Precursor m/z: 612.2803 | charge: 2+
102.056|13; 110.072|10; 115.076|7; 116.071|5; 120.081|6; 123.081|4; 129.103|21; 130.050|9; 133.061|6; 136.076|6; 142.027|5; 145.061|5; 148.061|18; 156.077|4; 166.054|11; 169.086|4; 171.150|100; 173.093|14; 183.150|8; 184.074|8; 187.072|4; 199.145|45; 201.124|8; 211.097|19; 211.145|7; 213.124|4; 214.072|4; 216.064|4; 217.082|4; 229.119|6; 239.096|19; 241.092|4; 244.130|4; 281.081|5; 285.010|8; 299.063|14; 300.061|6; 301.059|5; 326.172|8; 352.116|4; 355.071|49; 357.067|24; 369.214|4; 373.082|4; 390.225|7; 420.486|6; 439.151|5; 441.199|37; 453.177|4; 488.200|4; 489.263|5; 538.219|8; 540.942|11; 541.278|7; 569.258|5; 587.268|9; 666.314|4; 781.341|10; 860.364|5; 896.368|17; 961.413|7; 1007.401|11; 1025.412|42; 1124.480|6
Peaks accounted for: 171.150: a2, 199.145: b2, 1025.412: y9, 896.368: y8, 102.056: E immonium, 1007.401: y9-H2O, 166.054: y1, 781.341: y7, 538.219: y5, 961.413: y9-CH4SO, 1124.480: y10, 281.081: y2, 439.151: y4, 488.200: EDDK internal, 217.082: y2-CH4SO, 666.314: y6
Likeliest peptide: VVEDDKVGTDM(ox) (0.99)
Formula: C49H82N12O22S
Monoisotopic mass: 1222.5387 Da
Precursor error: +6.0 ppm
Backbone bonds with an ion: 9 of 10
Neutral mass: 1222.546 Da
Order not shown by the fragments: G8-T9

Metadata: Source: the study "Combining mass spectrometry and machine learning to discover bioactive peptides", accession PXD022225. Sample origin: Mus musculus. Recorded for this sample: material: brain; strain: C57BL/KS; genotype: Lepr db/+; health: lean control; time: age 15 weeks. No protease was used to prepare these peptides. The experiment used HCD for fragmentation.